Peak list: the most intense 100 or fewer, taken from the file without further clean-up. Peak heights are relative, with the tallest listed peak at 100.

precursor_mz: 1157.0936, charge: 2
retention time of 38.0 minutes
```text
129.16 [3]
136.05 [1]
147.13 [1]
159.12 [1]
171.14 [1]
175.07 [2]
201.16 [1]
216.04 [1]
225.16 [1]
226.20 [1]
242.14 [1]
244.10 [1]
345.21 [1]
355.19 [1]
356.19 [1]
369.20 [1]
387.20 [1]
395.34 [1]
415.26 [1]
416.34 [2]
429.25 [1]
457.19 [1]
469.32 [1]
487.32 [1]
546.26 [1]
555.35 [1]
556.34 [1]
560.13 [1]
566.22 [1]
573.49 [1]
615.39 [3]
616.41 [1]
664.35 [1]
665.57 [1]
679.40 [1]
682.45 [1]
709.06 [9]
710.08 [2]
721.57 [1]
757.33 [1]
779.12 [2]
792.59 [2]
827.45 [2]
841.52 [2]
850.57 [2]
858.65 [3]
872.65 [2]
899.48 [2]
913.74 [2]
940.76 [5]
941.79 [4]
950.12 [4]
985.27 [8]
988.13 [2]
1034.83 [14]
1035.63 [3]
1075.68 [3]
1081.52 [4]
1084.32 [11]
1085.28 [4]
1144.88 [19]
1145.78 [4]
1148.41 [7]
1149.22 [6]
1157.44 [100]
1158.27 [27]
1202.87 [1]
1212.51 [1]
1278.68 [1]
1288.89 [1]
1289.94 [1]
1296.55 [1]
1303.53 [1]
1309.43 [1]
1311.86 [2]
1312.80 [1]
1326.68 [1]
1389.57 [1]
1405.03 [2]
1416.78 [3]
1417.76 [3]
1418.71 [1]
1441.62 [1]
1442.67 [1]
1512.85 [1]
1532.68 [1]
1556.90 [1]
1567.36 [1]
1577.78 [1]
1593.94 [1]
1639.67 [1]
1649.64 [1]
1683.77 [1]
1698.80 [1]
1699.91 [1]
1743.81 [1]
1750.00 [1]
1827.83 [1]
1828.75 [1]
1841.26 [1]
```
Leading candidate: RGFGFVYFQSHDAADKAAVVK (confidence 0.99)
Modified residues: none | Chemical formula: C107H157N29O29 | Precursor mass error: +1.1 ppm | Explained intensity: 19% | Bond coverage: 12 of 20 | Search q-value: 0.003 | Protein: Heterogeneous nuclear ribonucleoprotein A0 (Hnrnpa0, Q9CX86) | Location: 139-159 | Protein's organism: Mus musculus | Neutral mass: 2312.173 Da | Order taken from the database: R1-V6, F8-H11
Matched peaks:
136.05,Y immonium
147.13,y1
345.21,y3
416.34,y4
469.32,y5-18
487.32,y5
615.39,y6
616.41,y6+i
664.35,b6
792.59,b14^2
827.45,b7
872.65,y9
985.27,b18^2
1034.83,b19^2
1084.32,b20^2
1148.41,prec-18^2
1326.68,b11
1441.62,b12
1442.67,b12+i
1512.85,b13
1698.80,b15
1699.91,b15+i

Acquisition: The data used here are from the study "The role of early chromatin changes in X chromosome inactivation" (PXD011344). Derived from Mus musculus. Sample conditions: strain: TX1072 female embryonic stem cell line or derived clone; material: embryonic stem cell nuclear extract; extract: anti-FLAG immunoprecipitation, on-bead digest. Peptides were generated by digestion with trypsin. MS2 spectra: HCD, acquired on Orbitrap Fusion. MS2 resolution: low (0.5 m/z tolerance).